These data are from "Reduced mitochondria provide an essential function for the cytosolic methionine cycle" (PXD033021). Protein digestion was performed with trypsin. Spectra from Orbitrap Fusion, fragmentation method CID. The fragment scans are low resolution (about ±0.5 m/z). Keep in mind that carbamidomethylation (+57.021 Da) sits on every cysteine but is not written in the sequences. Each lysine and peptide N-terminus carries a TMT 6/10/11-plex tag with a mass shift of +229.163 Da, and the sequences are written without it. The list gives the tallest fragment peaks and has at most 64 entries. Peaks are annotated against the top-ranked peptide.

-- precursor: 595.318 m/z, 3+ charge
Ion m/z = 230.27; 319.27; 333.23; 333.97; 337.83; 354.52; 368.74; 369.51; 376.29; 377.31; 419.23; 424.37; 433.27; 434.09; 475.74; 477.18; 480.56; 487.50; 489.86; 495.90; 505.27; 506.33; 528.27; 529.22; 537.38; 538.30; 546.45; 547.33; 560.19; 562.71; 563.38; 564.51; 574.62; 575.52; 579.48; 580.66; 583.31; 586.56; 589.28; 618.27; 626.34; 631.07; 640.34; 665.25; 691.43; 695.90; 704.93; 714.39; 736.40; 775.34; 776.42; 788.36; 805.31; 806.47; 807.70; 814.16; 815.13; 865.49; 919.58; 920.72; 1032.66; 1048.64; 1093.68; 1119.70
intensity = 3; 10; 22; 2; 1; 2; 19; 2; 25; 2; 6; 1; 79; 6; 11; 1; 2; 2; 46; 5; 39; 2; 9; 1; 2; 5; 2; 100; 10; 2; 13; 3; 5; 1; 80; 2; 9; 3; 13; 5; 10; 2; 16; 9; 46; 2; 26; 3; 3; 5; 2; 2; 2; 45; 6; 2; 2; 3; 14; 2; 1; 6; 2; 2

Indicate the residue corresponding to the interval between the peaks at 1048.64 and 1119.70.
Delta = 71.06; match: alanine (A) (residue mass 71.04).

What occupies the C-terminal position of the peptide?
Lysine, symbol K.

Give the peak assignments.
333.23 -> b5 2+ | 368.74 -> b6 2+ | 376.29 -> y1 | 377.31 -> y1 M+1 | 433.27 -> b7 2+ | 489.86 -> b8 2+ | 505.27 -> y2 | 506.33 -> y2 M+1 | 528.27 -> b4 | 529.22 -> b4 M+1 | 538.30 -> b9-H2O 2+ | 547.33 -> b9 2+ | 560.19 -> y7 2+ | 589.28 -> p-H2O 3+ | 640.34 -> b10 2+ | 665.25 -> b5 | 691.43 -> y3 | 695.90 -> b11-H2O 2+ | 704.93 -> b11 2+ | 736.40 -> b6 | 806.47 -> y4 | 865.49 -> b7 | 919.58 -> y5 | 920.72 -> y5 M+1 | 1048.64 -> y6 | 1119.70 -> y7

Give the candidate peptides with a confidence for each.
- GPSGHAEIDWEK, high

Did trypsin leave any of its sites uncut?
None.

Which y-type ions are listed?
y1, y2, y3, y4, y5, y6 and y7.

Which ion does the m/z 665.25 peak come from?
m/z 665.25 represents b5, namely the first 5 residues (GPSGH), charge 1+.

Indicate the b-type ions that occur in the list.
b4, b5, b6, b7, b8, b9, b10 and b11.